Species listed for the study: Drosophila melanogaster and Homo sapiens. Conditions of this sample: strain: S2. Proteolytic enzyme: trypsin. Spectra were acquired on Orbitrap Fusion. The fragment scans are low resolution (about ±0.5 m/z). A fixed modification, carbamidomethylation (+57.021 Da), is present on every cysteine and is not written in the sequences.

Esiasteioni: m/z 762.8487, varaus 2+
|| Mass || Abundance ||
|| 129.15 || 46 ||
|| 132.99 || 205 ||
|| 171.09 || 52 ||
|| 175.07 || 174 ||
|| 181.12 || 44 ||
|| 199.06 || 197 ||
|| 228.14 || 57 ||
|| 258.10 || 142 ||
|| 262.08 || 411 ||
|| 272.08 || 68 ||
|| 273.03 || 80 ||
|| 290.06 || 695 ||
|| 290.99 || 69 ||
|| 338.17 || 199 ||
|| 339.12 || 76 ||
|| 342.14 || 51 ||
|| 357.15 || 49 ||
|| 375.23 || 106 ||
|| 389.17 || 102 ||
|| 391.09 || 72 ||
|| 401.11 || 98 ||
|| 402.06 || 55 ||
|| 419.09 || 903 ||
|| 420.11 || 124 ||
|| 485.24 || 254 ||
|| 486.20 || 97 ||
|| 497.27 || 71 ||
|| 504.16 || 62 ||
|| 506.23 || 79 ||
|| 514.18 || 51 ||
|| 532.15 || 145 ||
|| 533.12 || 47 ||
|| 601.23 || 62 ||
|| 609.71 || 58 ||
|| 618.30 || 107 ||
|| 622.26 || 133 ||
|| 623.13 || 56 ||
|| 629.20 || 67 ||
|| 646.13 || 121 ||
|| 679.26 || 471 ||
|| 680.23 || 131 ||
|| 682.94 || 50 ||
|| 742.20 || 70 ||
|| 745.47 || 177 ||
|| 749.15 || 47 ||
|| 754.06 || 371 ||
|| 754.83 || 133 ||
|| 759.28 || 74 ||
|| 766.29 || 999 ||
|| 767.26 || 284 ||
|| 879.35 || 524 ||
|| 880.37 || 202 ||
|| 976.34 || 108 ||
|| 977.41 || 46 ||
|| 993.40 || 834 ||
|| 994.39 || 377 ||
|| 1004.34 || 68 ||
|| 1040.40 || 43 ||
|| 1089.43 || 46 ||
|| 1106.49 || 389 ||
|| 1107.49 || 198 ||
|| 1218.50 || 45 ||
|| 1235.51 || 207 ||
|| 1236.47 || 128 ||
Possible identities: {"CEELNLSGHFYR": "99%"}
Precursor error: +0.1 ppm; Share of listed intensity explained: 85%; Protein match: Large ribosomal subunit protein uL13 (RpL13A, Q9VNE9); Protein positions: 40-51; Organism: Drosophila melanogaster; Residues the ladder does not order: none
Explained peaks: 132.99: a1; 175.07: y1; 262.08: a2; 272.08: b2-H2O; 273.03: b2-NH3; 290.06: b2; 338.17: y2; 391.09: a3; 401.11: b3-H2O; 419.09: b3; 420.11: b3 isotope; 485.24: y3; 486.20: y3 isotope; 497.27: y8 2+; 504.16: a4; 514.18: b4-H2O; 532.15: b4; 533.12: b4 isotope; 618.30: y10 2+ or a5; 622.26: y4; 623.13: y4 isotope; 629.20: b5-NH3; 646.13: b5; 679.26: y5; 680.23: y5 isotope; 682.94: y11 2+; 742.20: b6-NH3; 754.06: prec-H2O 2+; 759.28: b6; 766.29: y6; 767.26: y6 isotope; 879.35: y7; 880.37: y7 isotope; 976.34: y8-NH3; 977.41: y8-NH3 isotope; 993.40: y8; 994.39: y8 isotope; 1040.40: b9; 1089.43: y9-NH3; 1106.49: y9; 1107.49: y9 isotope; 1218.50: y10-NH3; 1235.51: y10; 1236.47: y10 isotope